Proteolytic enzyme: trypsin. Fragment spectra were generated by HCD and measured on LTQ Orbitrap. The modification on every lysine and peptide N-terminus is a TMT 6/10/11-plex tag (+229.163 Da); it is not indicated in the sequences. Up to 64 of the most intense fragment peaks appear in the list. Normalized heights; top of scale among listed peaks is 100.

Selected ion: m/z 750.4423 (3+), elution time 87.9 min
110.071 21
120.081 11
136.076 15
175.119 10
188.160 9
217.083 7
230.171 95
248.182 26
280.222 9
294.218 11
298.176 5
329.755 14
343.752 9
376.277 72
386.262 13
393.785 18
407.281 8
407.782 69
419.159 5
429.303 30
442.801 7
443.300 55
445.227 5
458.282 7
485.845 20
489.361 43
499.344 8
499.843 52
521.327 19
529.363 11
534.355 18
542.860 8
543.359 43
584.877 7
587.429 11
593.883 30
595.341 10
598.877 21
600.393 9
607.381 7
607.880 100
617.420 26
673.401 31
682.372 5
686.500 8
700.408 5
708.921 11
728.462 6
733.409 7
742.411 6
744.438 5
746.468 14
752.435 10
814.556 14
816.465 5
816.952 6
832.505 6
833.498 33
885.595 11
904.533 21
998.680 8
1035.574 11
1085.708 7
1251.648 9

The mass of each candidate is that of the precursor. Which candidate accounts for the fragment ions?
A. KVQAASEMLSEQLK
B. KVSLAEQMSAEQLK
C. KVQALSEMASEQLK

C
The number of matched b and y ions is 16 for A, 14 for B and 25 for C.

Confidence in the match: 99%
Fragment assignments: b7++ at 607.880, tag ion at 230.171, y1 at 376.277, b3++ at 407.782, b4++ at 443.300, b5++ at 499.843, y2 at 489.361, b6++ at 543.359, y5 at 833.498, b8++ at 673.401, y3 at 617.420, b7-H2O++ at 598.877, y6 at 904.533, b6-H2O++ at 534.355, y4 at 746.468, b3 at 814.556, b9++ at 708.921, b4 at 885.595, b1 at 587.429, y7 at 1035.574, b1++ at 294.218, b10++ at 752.435, y3-NH3 at 600.393, y9 at 1251.648, b2++ at 343.752, b5 at 998.680, b2 at 686.500, internal-SE at 217.083, b6 at 1085.708, b11++ at 816.952, internal-SEMA at 419.159, b9-NH3++ at 700.408, y5-NH3 at 816.465, p-H2O+++ at 744.438